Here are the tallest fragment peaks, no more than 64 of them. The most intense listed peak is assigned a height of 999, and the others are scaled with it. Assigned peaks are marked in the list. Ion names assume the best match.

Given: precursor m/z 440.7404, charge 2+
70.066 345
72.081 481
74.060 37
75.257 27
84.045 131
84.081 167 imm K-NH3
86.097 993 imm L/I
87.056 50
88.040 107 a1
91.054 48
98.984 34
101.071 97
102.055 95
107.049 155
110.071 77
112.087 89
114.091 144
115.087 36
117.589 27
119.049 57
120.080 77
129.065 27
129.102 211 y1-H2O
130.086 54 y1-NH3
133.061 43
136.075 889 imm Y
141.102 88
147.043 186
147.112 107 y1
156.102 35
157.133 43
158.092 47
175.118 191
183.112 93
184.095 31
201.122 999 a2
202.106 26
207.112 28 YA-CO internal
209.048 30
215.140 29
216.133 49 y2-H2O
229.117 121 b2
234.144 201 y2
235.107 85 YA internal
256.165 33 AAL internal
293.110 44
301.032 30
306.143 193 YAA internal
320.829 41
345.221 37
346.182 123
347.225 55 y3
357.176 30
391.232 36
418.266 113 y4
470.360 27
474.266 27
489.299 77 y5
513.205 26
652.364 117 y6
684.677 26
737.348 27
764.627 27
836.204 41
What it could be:
1. DLYAALSK, 99%
PTMs: none
Calculated mass: 879.4702 Da
Bond coverage: 6 of 7
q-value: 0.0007
Neutral mass: 879.466 Da

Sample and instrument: The sample was prepared from Nitrospira moscoviensis. Conditions of this sample: run type: fraction series; strain: M-1; genome: NZ_CP011801.1; material: cells; medium: NOB mineral salts medium with nitrite; setting: membrane bioreactor, steady state; extract: soluble protein fraction, high pH reversed-phase fractionated; fraction: high pH fraction 3. The digesting enzyme was trypsin. The mass spectrometer was Q Exactive.